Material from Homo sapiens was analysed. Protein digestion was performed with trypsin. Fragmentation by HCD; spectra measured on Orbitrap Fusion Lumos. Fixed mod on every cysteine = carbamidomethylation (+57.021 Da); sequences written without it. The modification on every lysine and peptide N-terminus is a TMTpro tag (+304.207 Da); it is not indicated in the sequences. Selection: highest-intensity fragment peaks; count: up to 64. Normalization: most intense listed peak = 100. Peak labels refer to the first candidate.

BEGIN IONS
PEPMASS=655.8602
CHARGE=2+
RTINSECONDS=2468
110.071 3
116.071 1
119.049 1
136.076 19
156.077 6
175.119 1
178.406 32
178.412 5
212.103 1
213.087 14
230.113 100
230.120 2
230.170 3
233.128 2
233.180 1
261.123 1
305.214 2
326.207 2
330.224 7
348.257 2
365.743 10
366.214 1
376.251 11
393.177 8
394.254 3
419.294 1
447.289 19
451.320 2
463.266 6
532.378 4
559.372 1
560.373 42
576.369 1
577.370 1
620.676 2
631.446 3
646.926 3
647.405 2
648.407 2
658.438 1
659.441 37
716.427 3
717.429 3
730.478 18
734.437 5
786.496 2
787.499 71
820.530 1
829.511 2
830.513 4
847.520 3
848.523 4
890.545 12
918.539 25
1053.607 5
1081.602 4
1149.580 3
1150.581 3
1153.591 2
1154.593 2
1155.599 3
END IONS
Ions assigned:
m/z 230.11: y2 +PN
m/z 393.18: y3 +Y
m/z 376.25: b1 +A
m/z 447.29: b2 +A
m/z 560.37: b3 +L
m/z 659.44: b4 +V
m/z 730.48: b5 +A
m/z 787.50: b6 +G
m/z 918.54: b7 +M
m/z 1081.60: b8 +Y
m/z 212.10: y2-18
m/z 213.09: y2-17
m/z 348.26: a1
m/z 419.29: a2
m/z 532.38: a3
m/z 631.45: a4
m/z 890.55: a7
m/z 1053.61: a8
m/z 233.13: YP-28 internal
m/z 261.12: YP internal
m/z 136.08: imm. Y
m/z 305.21: tag ion
Peptide: AALVAGMYPN (99%)
PTMs: only the fixed ones; Calculated monoisotopic mass: 1309.7025 Da; Precursor error: +2.6 ppm; Share of listed intensity explained: 75%; Bond coverage: 8 of 9; Observed mass: 1309.706 Da; Peptide ends: one end was not made by the enzyme; Residues whose order the peaks leave open: P9-N10